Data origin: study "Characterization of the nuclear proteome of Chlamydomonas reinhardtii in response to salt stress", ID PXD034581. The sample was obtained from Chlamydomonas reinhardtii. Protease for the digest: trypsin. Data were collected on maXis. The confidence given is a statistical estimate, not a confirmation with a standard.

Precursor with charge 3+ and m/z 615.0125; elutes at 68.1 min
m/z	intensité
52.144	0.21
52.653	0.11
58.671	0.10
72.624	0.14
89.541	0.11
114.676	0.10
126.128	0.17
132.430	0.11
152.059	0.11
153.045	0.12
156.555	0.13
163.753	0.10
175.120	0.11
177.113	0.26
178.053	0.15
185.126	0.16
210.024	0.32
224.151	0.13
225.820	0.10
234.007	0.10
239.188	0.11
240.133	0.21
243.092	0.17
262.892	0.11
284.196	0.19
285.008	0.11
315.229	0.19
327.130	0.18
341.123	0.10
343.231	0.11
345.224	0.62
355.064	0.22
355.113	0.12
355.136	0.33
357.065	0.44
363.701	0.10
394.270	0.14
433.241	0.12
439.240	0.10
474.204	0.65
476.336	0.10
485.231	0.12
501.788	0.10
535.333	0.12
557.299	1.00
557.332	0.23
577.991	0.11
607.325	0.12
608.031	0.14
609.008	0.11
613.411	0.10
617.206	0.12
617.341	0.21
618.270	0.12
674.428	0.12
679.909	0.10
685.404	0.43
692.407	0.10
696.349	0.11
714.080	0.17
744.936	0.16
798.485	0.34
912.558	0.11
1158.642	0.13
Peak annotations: 175.120 -> y1 +R, 345.224 -> y3 +AV, 557.299 -> y5 +PD, 685.404 -> y6 +K, 798.485 -> y7 +I, 679.909 -> y12(2+), 485.231 -> b4, 1158.642 -> b10, 692.407 -> b12(2+) +KP, 696.349 -> b6-H2O, 609.008 -> precursor-H2O(3+)
Putative IDs:
1. (+42.01)-AELEKTFALIKPDAVR [0.90]
PTMs: acetylation on the N-terminus | Calculated monoisotopic mass: 1842.0251 Da | Precursor error: -5.1 ppm | Intensity explained: 27% | From protein: Nucleoside diphosphate kinase 6 (CHLRE_16g654300v5, Q69B19) | Position in protein: 2-17 | Observed mass: 1842.016 Da | Residues the ladder does not order: A1-E4, K5-L9, A14-V15